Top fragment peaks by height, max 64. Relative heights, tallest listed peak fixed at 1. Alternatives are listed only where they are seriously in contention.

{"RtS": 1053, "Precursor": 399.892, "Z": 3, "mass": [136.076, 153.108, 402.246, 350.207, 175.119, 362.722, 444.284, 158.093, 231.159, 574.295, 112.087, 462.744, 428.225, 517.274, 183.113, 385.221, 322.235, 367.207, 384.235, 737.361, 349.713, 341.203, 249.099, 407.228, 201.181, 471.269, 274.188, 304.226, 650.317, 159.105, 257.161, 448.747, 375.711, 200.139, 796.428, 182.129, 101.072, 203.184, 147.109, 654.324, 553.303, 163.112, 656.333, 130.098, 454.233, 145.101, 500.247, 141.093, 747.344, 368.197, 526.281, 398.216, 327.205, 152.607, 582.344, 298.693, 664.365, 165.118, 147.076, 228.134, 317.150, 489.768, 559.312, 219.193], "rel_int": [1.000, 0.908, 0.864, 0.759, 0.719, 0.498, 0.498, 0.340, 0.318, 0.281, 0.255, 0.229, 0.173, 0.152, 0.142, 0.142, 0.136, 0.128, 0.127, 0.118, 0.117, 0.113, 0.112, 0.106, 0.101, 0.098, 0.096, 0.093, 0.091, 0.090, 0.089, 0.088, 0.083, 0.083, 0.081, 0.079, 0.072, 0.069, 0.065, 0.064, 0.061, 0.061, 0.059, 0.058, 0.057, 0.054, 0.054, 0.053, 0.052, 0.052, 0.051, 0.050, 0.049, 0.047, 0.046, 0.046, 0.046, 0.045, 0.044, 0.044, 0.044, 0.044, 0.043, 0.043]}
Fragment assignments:
ion	m/z
y1 +R	175.119
y2 +V	274.188
y3 +Q	402.246
y4 +N(+0.98)	517.274
y5 +G	574.295
y6 +Y	737.361
b1++ +(+304.21)-R	231.159
b3++ +YG	341.203
b4 +N(+0.98)	796.428
b5++ +Q	462.744
y1-NH3	158.093
y2-NH3	257.161
y3-H2O	384.235
y3-NH3	385.221
y4-NH3	500.247
b3-NH3	664.365
b5-NH3++	454.233
int. QV-CO	200.139
int. QV	228.134
Imm-Q	101.072
Imm-R-NH3	112.087
Imm-Y	136.076
Putative peptide: (+304.21)-RYGN(+0.98)QVR
Reliability: 99%
PTMs: an iTRAQ 8-plex tag on the N-terminus and deamidation on N4; Calculated mass: 1196.6569 Da; Cleavages seen: 6 of 6; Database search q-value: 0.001; Neutral mass: 1196.654 Da

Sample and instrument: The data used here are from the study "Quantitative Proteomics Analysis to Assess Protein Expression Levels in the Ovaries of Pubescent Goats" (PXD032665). organism=Capra hircus. Conditions of this sample: strain: Anhui white goat; material: ovary; itraq mix: prepubertal and pubertal ovaries. The protein sample was treated with trypsin for digestion. The measurements were made on Q Exactive HF.